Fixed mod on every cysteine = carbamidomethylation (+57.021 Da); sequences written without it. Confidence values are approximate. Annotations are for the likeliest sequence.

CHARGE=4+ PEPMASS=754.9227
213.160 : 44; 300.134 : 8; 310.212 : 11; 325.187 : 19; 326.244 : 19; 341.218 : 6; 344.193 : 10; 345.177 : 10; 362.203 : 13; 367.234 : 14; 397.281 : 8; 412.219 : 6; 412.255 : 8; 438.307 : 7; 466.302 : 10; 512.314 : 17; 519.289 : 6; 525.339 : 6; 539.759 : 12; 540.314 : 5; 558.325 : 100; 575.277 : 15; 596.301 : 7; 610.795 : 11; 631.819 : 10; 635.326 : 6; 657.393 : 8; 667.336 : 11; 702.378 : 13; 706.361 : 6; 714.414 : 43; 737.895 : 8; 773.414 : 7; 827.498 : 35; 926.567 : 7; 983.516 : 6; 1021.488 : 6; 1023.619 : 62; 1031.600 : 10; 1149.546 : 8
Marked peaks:
m/z 213.160: b2+
m/z 310.212: internal IPV
m/z 325.187: internal PVQ
m/z 326.244: b3+
m/z 344.193: y3-H2O+
m/z 345.177: y3-NH3+
m/z 362.203: y3+
m/z 367.234: internal PVLG
m/z 397.281: b4+
m/z 412.219: internal PVQS
m/z 466.302: internal PVLGV
m/z 512.314: y10++
m/z 525.339: b6+
m/z 540.314: y5-H2O+
m/z 558.325: y5+
m/z 657.393: y6+
m/z 702.378: b16++
m/z 714.414: y7+
m/z 737.895: b17++
m/z 773.414: b18++
m/z 827.498: y8+
m/z 926.567: y9+
m/z 1023.619: y10+
m/z 1031.600: b12+
Interpretation: VIIAGAGGAAHLPGM[Oxidation]AAAFTSIPVLGVPVQSK (confidence 90%)
PTMs: oxidation on M15
Calculated mass: 3015.6579 Da
Error: +1.2 ppm
Explained intensity: 79%
Bonds covered: 15 of 31
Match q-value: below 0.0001
Organism: Aliivibrio salmonicida
Measured neutral mass: 3015.662 Da

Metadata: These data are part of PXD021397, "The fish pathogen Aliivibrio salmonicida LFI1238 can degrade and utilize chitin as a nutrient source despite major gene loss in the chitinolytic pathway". The sample was taken from Aliivibrio salmonicida LFI1238. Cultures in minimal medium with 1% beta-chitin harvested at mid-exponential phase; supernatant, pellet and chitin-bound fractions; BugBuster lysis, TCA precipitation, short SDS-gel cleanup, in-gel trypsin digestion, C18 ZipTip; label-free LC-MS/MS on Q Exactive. Sample details: strain: LFI1238; medium: minimal medium with 1% beta-chitin as sole carbon source; time: mid-exponential phase. Digestion of the proteins employed trypsin. Spectra were acquired by HCD fragmentation; the instrument was Q Exactive.